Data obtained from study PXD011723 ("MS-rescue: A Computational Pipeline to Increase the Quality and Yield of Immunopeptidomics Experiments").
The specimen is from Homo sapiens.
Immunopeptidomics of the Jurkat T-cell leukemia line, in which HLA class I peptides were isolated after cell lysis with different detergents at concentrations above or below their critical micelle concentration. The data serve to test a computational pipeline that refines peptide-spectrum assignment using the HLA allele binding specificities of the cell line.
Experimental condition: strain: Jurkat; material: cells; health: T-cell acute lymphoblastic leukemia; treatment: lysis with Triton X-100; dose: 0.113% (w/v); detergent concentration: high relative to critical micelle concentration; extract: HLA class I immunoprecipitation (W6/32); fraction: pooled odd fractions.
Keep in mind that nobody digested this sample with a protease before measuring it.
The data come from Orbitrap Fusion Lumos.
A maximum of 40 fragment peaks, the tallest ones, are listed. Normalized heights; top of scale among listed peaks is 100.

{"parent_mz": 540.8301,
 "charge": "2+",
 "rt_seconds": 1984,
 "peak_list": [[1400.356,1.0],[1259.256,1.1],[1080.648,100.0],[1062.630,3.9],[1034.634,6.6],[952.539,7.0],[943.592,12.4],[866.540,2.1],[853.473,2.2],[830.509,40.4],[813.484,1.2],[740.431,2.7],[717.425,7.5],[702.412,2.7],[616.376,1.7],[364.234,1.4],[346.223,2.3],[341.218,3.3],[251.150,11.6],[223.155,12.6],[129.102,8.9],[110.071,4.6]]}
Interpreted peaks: 110.071 H immonium; 129.102 y1-H2O; 223.155 a2; 251.150 b2; 346.223 b3-H2O; 364.234 b3; 616.376 y5; 717.425 y6; 813.484 y7-NH3; 830.509 y7; 943.592 y8; 1080.648 prec
Possible sequences:
1. HILTALREK, probability 0.99
Mods: none | Theoretical neutral mass: 1079.6451 Da | Error: +0.5 ppm | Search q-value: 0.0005 | Source protein: DNA fragmentation factor subunit alpha (DFFA, O00273) | Residues: 240-248 | Protein's organism: Homo sapiens | Measured neutral mass: 1079.646 Da